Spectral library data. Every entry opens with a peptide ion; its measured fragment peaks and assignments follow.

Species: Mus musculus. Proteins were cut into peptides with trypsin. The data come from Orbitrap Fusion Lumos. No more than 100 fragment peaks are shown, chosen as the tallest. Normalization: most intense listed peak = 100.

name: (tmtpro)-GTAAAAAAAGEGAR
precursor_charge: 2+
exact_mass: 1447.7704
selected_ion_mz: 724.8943
mz_array: [1287.645,929.486,175.118,303.177,305.214,392.246,230.169,928.484,1219.613,520.304,158.092,1270.617,676.394,1144.575,362.235,233.179,844.426,1316.641,986.498,889.503,747.431,605.357,338.699,463.284,918.500,286.150,589.325,178.303,1249.628,1057.549,915.463,1017.567,773.386,818.461,1322.661,1087.550,492.311,604.307,534.319,445.257,560.278,374.218,435.288,1216.600,1244.612,781.436,631.313,364.248,689.344,1430.773,859.442,415.194,489.238,1200.597,112.087,232.177,321.208,981.491,819.439,707.369,381.176,703.380,409.738,362.031,282.108,472.215,1358.234,382.736,269.124,116.070,1011.189,593.262,459.751,157.559,149.929,1287.485,147.413,200.113,167.055,171.076,148.723,115.385,110.071]
intensity_array: [100,52,50,31,20,19,19,19,18,16,15,15,14,14,13,13,12,12,12,12,11,11,10,10,9,9,9,9,9,8,8,8,8,8,8,8,7,7,7,7,7,7,6,6,6,6,6,6,6,6,6,6,6,6,5,5,5,5,5,5,5,5,5,5,5,5,5,5,5,4,4,4,4,4,4,4,4,4,3,3,3,3,3]
ion: [null,null,"y1+","y3+","whole tag",null,null,null,null,null,"y1-NH3+",null,"b5+",null,"b1+",null,"y10+",null,"y12+","b8+","b6+","b4+",null,"b2+",null,"y3-NH3+",null,null,null,null,"y11+","b10+","y9+","b7+",null,"y13+",null,null,"b3+",null,"y6+",null,"a2+",null,null,null,"y7+",null,null,null,null,"y4-NH3+","y5+",null,"R-NH3 immonium",null,null,null,null,null,null,null,null,null,null,"y5-NH3+",null,null,null,null,null,null,null,null,null,null,null,null,null,null,null,null,null]
How sure: 0.99

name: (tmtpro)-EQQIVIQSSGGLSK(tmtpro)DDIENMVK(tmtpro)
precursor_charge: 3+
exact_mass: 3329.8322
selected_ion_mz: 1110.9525
mz_array: [690.374,902.527,803.458,451.320,1015.609,434.257,230.170,562.315,305.214,550.388,795.471,1143.668,1037.596,3171.702,924.514,775.463,681.428,233.180,1152.619,662.379,3314.812,2294.236,388.288,406.262,2430.323,1267.649,1786.984,1585.854,2188.178,2180.216,579.342,874.529,2300.203,232.177,3153.678,2651.416,2782.456,2881.522,1151.585,1105.282,885.498,534.320,257.124,1230.698,1544.851,2101.144,1032.631,138.055,1279.650,2408.334,2014.112,901.523,2642.473,750.396,2537.388,987.616,2528.367,1317.712,240.097,979.552,1699.957,1090.116,1164.623,1431.781,341.218,353.181,1033.096,802.460,173.149,242.149,370.209,1150.122,1299.721,179.169,178.303,2316.231,3028.646,778.443,977.521,1215.162,1375.743,992.503,1491.798,1980.013,1064.550,742.398,689.373,1630.860,1036.569,1508.757,1848.936,1749.888,862.492,1099.942,1569.855,433.253,1126.642,1260.688,1277.692,450.318]
intensity_array: [100,94,88,77,47,44,40,31,27,24,24,19,19,18,17,16,16,15,15,15,12,10,10,10,9,9,8,8,8,8,8,8,8,8,7,6,6,6,6,6,5,5,5,5,5,5,5,5,4,4,4,4,4,4,4,4,4,4,4,4,4,4,4,4,4,4,4,3,3,3,3,3,3,3,3,3,3,3,3,3,3,3,3,3,3,3,3,3,3,2,2,2,2,2,2,2,2,2,2,2]
ion: ["b3+","b5+","b4+","y1+","b6+","b1+",null,"b2+","whole tag","y2+","y4+","b7+","y6+",null,"y5+","a4+","y3+",null,"y7+","a3+",null,"b16+",null,"a1+",null,"y8+","y10+",null,"y15+",null,null,"a5+",null,null,null,null,null,null,null,"p-NH3+++","b5-NH3+","a2+","int QQ","b8+","b12+","y14+",null,null,null,null,"y13+",null,null,"int SK(tmtpro)DD",null,"a6+","y18+",null,null,null,"y9+","b15++",null,"b11+","y3++",null,null,null,null,"int QI","int QQI",null,"b9-H2O+",null,null,"y16+",null,"y4-NH3+",null,"y17++",null,null,null,null,null,null,null,null,null,null,null,null,null,null,null,null,"b7-NH3+",null,null,null]
How sure: 0.99

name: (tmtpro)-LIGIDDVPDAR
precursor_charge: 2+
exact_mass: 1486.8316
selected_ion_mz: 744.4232
mz_array: [246.155,557.303,418.298,756.435,931.540,1327.701,1330.711,175.118,531.381,672.330,305.214,390.302,1070.547,517.364,668.289,458.236,441.209,1030.605,230.170,110.071,1242.689,1326.704,404.282,957.460,816.515,321.208,229.129,149.202,588.405,1423.721,1309.688,284.124,232.176,158.092,195.087,787.360,213.087,540.283,348.220,149.224,344.154,1240.664,320.225,241.920,503.384,174.992,516.411,188.122,216.721,267.000,149.113,276.022,112.389]
intensity_array: [100,61,36,28,28,23,17,17,16,16,13,12,12,12,12,10,10,9,9,8,8,7,7,7,6,6,6,6,5,4,4,4,4,4,4,4,3,3,3,3,3,3,3,3,3,2,2,2,2,2,2,2,1]
ion: ["y2+","y5+","b1+",null,"b6+",null,null,"y1+","b2+","y6+","whole tag","a1+","y10+",null,null,"y4+","y4-NH3+","b7+",null,null,"b9+",null,null,"y9+","b5+",null,"y2-NH3+",null,"b3+",null,null,"int PDA",null,"y1-NH3+",null,"y7+","int PD",null,null,null,"y3-NH3+",null,null,null,"a2+",null,null,null,null,null,null,null,null]
How sure: 0.99

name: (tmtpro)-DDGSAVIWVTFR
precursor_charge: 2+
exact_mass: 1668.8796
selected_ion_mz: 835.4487
mz_array: [1509.750,1135.626,849.427,1250.652,962.512,1508.753,750.359,175.119,159.091,535.269,230.170,420.241,659.299,1440.722,305.215,1491.726,821.462,322.187,451.320,317.216,178.304,1148.591,305.162,522.304,423.235,602.357,679.321,991.573,406.208,574.801,673.396,221.128,691.358,708.383,110.071,345.211,1437.713,323.224,158.092,920.534,300.170,1078.607,465.299,592.286,813.436,1325.784,249.124,418.299,928.559,1469.729,1091.599,376.251,1365.674,232.176,1226.709,1499.893,1537.754,290.146,1232.641,430.194,272.175,1247.660,112.087,746.366,1465.731,1555.137,319.193,425.218,826.449,576.918,693.309,120.081,375.683,1345.565,143.117,462.617,457.061,444.280,543.275,999.600,136.076,248.194,376.288,301.749,827.509,489.420,246.141,268.151,116.071,357.178,418.661,211.017,169.133,301.316,165.789,170.503,177.877,170.557]
intensity_array: [100,99,53,50,45,41,39,34,28,24,22,21,18,12,12,12,11,10,9,9,9,9,8,8,8,8,7,7,7,7,7,6,6,6,6,6,6,6,6,6,6,6,6,5,5,5,5,5,5,5,5,5,5,5,5,5,4,4,4,4,4,4,4,4,4,4,4,4,4,4,4,4,4,4,4,4,4,3,3,3,3,3,3,3,3,3,3,3,3,3,3,3,3,3,3,3,2,2]
ion: [null,"y10+","b6+","y11+","b7+",null,"b5+","y1+","W immonium","b2+",null,"b1+",null,null,"whole tag",null,"y6+","y2+",null,null,null,"b8+","y2-NH3+","y4+","y3+",null,"b4+","y8+","y3-NH3+",null,null,"int TF-CO","y5-NH3+","y5+",null,null,null,null,"y1-NH3+","y7+","int IW","y9+",null,"b3+",null,null,"int TF",null,null,null,null,null,null,null,null,null,null,null,"y11-H2O+",null,"int IW-CO","b9+","R-NH3 immonium",null,null,null,null,null,"p-H2O++",null,null,"F immonium",null,null,null,null,null,null,null,null,null,null,null,null,null,null,null,null,null,null,null,null,null,null,null,null,null,null]
How sure: 0.99

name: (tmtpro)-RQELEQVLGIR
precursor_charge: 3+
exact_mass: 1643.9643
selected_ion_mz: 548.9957
mz_array: [1484.836,1088.602,175.119,1357.775,742.421,1187.671,685.435,814.477,701.390,927.561,458.309,960.543,1184.661,557.376,718.417,689.442,1300.755,1056.603,572.346,1159.674,1466.810,110.071,158.092,1060.607,444.289,328.198,323.225,1512.829,521.308,1626.962,441.282,668.411,1194.661,305.214,796.467,932.548,943.516,143.118,230.170,286.677,271.176,831.501,1166.654,451.320,258.108,434.257,1038.592,112.087,116.071,667.424,115.086,288.203,489.288,240.098,756.417,171.113,1176.648,1442.862,803.507,779.440,1397.781,120.081,461.314,1071.569,1107.626,440.285,418.299,673.393,295.191,642.365,744.991,636.884,388.288,420.241,1323.742,281.193,1287.750,1454.809,634.373,371.192,1027.539,684.363,470.268,156.113,1143.626,407.740,803.419,742.487,472.262,342.685,1170.645,243.133,337.201,1196.648,927.459,593.845,1329.761,136.076,650.392,265.666]
intensity_array: [100,52,51,46,43,37,36,34,30,24,24,20,19,18,15,14,14,13,12,11,11,11,10,10,10,9,9,8,8,7,7,7,7,6,6,5,5,5,5,5,5,5,4,4,4,4,4,4,4,4,4,3,3,3,3,3,3,3,3,3,3,3,3,3,2,2,2,2,2,2,2,2,2,2,2,2,2,2,2,2,2,2,2,2,2,2,2,2,2,2,2,2,2,2,2,2,2,1,1,1]
ion: [null,"b6+","y1+","b9+",null,"b7+","y6+","y7+","b3-NH3+","y8+","y4+","b5+","y10+","y5+","b3+",null,"b8+","y9+","b2-NH3+","a7+",null,null,"y1-NH3+","a6+",null,"y3-NH3+",null,null,null,null,"y4-NH3+","y6-NH3+",null,"whole tag","y7-H2O+","a5+","b5-NH3+","int LG-CO",null,"b2-NH3++","y2-NH3+","b4+","y10-H2O+",null,"int QE",null,"y9-H2O+","R-NH3 immonium",null,null,null,"y2+",null,"int QE-H2O",null,"int LG",null,null,"a4+",null,null,null,"b1+","b6-NH3+",null,null,null,null,"b2++","b8-NH3++",null,null,null,null,null,null,null,null,null,"int QEL",null,null,null,null,null,"y7++",null,null,"b5-NH3++",null,"b7-NH3+","int EL",null,null,null,null,null,null,null,null]
How sure: 0.99